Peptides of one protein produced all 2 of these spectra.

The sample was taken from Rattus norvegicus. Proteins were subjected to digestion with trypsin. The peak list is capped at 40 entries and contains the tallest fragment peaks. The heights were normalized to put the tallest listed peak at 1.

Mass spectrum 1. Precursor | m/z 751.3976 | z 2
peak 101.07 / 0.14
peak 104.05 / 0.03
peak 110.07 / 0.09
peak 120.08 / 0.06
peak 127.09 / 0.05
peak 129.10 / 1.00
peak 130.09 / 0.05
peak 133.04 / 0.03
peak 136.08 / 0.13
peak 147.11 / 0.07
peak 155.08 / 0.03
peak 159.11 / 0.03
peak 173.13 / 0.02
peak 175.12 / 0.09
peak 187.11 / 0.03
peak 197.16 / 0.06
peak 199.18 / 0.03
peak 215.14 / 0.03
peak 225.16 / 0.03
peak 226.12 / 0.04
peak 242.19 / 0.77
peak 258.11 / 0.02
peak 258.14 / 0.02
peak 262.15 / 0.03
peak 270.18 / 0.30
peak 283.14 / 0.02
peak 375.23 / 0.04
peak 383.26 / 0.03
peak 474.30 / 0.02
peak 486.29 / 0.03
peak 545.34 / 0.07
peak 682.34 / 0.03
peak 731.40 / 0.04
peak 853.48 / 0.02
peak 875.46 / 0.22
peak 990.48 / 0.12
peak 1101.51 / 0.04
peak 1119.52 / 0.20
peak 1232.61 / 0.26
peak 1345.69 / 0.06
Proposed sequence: [Carbamidomethyl]-VLIEDGSGEAVLSR - highly likely, 85%
Identified fragments:
m/z 129.10: a1
m/z 242.19: a2
m/z 270.18: b2
m/z 1232.61: y12
m/z 875.46: y9
m/z 1119.52: y11
m/z 990.48: y10
m/z 175.12: y1
m/z 545.34: y5
m/z 1345.69: y13
m/z 375.23: y3
m/z 1101.51: y11-H2O
m/z 731.40: y7
m/z 262.15: y2
m/z 383.26: b3
m/z 474.30: y4
m/z 258.11: internal-GEA

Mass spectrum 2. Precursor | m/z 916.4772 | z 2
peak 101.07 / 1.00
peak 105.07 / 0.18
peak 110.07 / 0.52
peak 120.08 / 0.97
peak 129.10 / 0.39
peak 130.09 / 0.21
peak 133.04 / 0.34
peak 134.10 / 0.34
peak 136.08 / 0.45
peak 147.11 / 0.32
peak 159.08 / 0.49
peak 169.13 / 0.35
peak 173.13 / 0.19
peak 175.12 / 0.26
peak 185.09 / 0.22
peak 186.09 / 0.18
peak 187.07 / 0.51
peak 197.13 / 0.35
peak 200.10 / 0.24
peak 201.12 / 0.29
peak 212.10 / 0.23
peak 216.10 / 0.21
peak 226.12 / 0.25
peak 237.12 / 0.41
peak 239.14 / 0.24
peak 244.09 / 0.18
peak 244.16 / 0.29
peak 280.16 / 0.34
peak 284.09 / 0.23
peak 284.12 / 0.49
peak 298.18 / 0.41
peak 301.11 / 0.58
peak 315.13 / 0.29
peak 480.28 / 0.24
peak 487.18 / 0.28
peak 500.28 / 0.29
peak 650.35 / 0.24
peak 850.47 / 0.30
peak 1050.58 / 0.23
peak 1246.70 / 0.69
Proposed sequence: DAQGDVPVTVTVQDFLK - almost certain, 99%
Identified fragments:
m/z 101.07: imm(Q)
m/z 120.08: imm(F)
m/z 1246.70: y11
m/z 301.11: internal-QGD
m/z 187.07: b2
m/z 159.08: a2
m/z 298.18: internal-PVT
m/z 129.10: y1-H2O
m/z 280.16: internal-PVT-H2O
m/z 147.11: y1
m/z 850.47: y7
m/z 315.13: b3
m/z 487.18: b5
m/z 650.35: y5
m/z 1050.58: y9
m/z 130.09: y1-NH3

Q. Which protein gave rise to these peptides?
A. Complement C3 (C3, P01026).